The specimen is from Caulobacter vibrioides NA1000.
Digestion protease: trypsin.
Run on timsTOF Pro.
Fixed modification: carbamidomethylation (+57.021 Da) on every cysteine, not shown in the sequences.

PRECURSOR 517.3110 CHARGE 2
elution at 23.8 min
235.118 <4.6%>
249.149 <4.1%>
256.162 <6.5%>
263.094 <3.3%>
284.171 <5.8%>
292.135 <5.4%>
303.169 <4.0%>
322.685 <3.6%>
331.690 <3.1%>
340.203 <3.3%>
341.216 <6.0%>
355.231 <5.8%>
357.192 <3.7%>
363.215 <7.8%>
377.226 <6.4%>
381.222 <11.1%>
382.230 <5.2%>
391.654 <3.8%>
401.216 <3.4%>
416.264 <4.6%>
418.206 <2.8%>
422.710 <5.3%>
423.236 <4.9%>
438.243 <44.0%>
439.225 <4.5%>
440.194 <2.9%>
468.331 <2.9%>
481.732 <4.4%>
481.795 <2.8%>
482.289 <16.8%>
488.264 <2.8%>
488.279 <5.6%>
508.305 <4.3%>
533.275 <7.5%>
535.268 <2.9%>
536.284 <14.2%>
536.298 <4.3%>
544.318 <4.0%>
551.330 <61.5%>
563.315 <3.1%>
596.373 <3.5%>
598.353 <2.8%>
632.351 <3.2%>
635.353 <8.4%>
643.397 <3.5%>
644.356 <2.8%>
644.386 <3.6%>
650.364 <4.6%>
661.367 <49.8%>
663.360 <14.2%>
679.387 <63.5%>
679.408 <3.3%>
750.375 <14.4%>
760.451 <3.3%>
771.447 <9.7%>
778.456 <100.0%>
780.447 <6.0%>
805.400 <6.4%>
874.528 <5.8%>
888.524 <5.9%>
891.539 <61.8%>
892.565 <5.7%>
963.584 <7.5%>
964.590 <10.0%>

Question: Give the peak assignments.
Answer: 235.118 -> PH internal, 256.162 -> b3, 284.171 -> y2, 331.690 -> y6-NH3++, 340.203 -> y6++, 341.216 -> LVQ internal, 355.231 -> b4, 363.215 -> y3-H2O, 381.222 -> y3, 438.243 -> y4, 481.795 -> y9++, 508.305 -> prec-H2O++, 551.330 -> y5, 596.373 -> b6, 679.387 -> y6, 778.456 -> y7, 874.528 -> y8-NH3, 891.539 -> y8

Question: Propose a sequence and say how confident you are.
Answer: AALVQIGPHK, almost certain, 99%

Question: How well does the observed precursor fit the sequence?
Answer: Theoretical m/z 517.3113; mass error -0.5 ppm.

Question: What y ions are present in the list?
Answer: y2, y3, y4, y5, y6, y7, y8 and y9.

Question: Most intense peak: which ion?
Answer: You are looking at y7 at m/z 778.456, which corresponds to the last 7 residues (VQIGPHK), charge 1+.

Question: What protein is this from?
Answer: Chorismate synthase (aroC, B8H3W7), residues 158 to 167.